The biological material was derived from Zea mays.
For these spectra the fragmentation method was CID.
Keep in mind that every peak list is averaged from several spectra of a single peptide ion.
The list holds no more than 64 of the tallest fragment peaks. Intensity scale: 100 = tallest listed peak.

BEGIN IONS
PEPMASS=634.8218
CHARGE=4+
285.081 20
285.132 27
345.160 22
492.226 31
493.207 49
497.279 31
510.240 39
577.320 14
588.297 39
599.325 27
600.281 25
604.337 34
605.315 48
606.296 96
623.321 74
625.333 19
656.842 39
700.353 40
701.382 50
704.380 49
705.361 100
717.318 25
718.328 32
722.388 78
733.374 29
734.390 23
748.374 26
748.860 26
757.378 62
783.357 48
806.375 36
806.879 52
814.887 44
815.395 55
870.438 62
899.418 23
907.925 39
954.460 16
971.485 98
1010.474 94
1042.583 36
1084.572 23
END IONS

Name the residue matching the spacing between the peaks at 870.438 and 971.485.
The observed gap, 101.047, agrees with the residue mass of threonine (T), 101.048.

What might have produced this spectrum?
1. QPHFIVWDNSDLITHEVMGGLK (prob. 99%)

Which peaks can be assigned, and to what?
705.361 -> b6-NH3+, 971.485 -> y9+, 606.296 -> b5-NH3+, 722.388 -> b6+, 623.321 -> b5+, 757.378 -> y14++, 870.438 -> y8+, 815.395 -> y15++ isotope, 806.879 -> y15-NH3++ isotope, 704.380 -> b6-H2O+, 493.207 -> b4-NH3+, 605.315 -> b5-H2O+, 814.887 -> y15++, 700.353 -> y13++, 907.925 -> y16++, 510.240 -> b4+, 656.842 -> y12++, 806.375 -> y15-NH3++, 604.337 -> y6+, 718.328 -> b12-NH3++, 492.226 -> b4-H2O+, 497.279 -> int HFIV, 733.374 -> y7+, 599.325 -> y11++, 285.132 -> int HF, 748.860 -> y14-NH3++, 748.374 -> y14-H2O++, 1084.572 -> y10+, 899.418 -> y16-NH3++, 734.390 -> y7+ isotope, 345.160 -> b3-H2O+, 954.460 -> y9-NH3+

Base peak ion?
The identity of the m/z 705.361 peak is b6-NH3+: the first 6 residues (QPHFIV), charge 1+ after loss of ammonia.

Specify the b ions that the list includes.
b4, b5 and b6.

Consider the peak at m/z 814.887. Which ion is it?
m/z 814.887 is assigned as y15++, that is, the last 15 residues (DNSDLITHEVMGGLK), charge 2+.

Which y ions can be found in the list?
y6, y7, y8, y9, y10, y11, y12, y13, y14, y15 and y16.